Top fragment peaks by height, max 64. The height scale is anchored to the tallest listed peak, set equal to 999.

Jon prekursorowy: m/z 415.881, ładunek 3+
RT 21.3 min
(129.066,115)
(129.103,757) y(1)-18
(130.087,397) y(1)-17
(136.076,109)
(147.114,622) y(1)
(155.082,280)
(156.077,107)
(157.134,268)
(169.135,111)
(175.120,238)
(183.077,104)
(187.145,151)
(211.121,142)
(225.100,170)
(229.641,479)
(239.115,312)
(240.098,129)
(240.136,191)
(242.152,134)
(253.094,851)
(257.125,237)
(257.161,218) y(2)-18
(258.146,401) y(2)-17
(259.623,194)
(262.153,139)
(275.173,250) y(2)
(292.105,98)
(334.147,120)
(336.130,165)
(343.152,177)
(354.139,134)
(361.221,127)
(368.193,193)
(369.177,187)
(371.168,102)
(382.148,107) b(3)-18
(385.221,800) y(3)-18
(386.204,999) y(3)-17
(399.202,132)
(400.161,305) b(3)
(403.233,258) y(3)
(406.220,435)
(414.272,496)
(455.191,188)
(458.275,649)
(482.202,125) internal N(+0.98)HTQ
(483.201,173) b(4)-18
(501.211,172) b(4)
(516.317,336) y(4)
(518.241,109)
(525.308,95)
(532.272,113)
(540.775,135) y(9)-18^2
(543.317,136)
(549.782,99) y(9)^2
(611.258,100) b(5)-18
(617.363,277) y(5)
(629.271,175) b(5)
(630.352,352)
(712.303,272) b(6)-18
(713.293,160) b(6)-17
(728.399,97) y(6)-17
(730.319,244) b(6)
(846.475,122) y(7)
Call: FN(+0.98)HTQTIQQK
Confidence: high
Molecular formula: C54H84N16O18
Calculated mass: 1244.6150 Da
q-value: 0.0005
From protein: Neuronal cell adhesion molecule (NRCAM, Q92823)
Organism: Homo sapiens
Observed mass: 1244.621 Da
Stretches of unproven order: N2-H3

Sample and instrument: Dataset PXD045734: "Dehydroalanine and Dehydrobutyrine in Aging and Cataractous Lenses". The analysed material came from Homo sapiens. Sample conditions: material: lens fiber cells; extract: urea-insoluble fraction; lens region: outer nucleus. The digesting enzyme was trypsin. The measurements used Q Exactive as the mass spectrometer and HCD for fragmentation.